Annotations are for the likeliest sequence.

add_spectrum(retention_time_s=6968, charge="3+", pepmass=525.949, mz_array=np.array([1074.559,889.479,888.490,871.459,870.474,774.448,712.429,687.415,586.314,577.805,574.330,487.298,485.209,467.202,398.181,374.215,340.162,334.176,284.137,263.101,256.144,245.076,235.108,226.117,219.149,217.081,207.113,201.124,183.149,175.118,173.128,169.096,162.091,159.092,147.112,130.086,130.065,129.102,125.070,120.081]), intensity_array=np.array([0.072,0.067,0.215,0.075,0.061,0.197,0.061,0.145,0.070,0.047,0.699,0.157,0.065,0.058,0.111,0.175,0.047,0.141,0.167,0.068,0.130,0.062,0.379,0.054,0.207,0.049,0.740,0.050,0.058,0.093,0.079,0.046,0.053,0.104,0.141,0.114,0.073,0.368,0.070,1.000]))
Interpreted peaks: 120.08 = imm(F) | 159.09 = imm(W) | 169.10 = internal AP | 173.13 = internal SL-28 | 175.12 = y1 | 201.12 = internal SL | 207.11 = a2 | 235.11 = b2 | 256.14 = internal PW-28 | 284.14 = internal PW | 334.18 = b3 | 374.22 = y3 | 398.18 = internal PWN | 487.30 = y4 | 574.33 = y5 | 577.81 = y10-17(2+) | 586.31 = y10(2+) | 687.42 = y6 | 774.45 = y7 | 870.47 = y8-18 | 871.46 = y8-17 | 888.49 = y8 | 1074.56 = y9
Best candidate: SFVAPWNSLSLAQR
Probability correct: 99%
Not ruled out: -
PTMs: none; Intensity explained: 75%; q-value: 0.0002; From protein: Metalloproteinase inhibitor 1 (TIMP1, P01033); Residues: 123-136; Species: Homo sapiens

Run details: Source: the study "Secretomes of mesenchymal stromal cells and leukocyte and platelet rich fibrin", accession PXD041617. Sample origin: Homo sapiens. Sample details: material: L-PRF conditioned medium; extract: conditioned medium, 3 kDa ultrafiltration. The sample was digested using trypsin. The instrument was LTQ Orbitrap Elite, and the fragmentation method was HCD.